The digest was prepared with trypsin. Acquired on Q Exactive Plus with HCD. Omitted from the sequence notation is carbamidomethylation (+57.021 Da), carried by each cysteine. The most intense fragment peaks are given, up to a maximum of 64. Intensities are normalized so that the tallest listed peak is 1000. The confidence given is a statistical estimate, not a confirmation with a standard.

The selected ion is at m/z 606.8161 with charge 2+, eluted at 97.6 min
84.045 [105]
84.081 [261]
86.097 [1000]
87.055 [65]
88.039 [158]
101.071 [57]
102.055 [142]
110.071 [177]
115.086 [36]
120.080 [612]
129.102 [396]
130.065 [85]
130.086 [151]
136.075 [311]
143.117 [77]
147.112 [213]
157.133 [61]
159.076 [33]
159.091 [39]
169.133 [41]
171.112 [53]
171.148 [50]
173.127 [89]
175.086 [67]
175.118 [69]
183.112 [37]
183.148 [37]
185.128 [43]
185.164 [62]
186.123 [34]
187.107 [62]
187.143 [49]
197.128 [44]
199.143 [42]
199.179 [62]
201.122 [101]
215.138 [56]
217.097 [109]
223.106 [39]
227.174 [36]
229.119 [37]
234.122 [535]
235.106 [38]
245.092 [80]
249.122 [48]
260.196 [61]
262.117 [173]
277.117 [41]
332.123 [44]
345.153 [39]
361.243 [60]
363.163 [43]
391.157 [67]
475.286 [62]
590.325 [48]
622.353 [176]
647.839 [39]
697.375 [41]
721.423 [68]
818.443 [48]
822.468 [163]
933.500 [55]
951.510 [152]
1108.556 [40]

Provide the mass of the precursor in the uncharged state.
Taking the proton mass 1.00728 off the m/z and then multiplying by 2 gives 1211.618 Da.

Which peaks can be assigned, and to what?
y1+ (147.11) | y2+ (260.20) | y3+ (361.24) | y4+ (475.29) | y5+ (622.35) | y6+ (721.42) | y7+ (822.47) | y8+ (951.51) | b2+ (262.12) | b3+ (391.16) | y1-H2O+ (129.10) | y1-NH3+ (130.09) | y8-H2O+ (933.50) | b2-NH3+ (245.09) | a1+ (87.06) | a2+ (234.12) | a3+ (363.16) | internal TV-CO (173.13) | internal TV-H2O (183.11) | internal TL-CO (187.14) | internal TL-H2O (197.13) | internal TV (201.12) | internal TL (215.14) | internal FE-CO (249.12) | internal FE (277.12) | Imm-E-H2O (84.05) | Imm-K-NH3 (84.08) | Imm-L/I (86.10) | Imm-E (102.06) | Imm-F (120.08)

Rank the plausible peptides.
NFETVFNTLK
Estimated confidence: 0.99
Also possible: none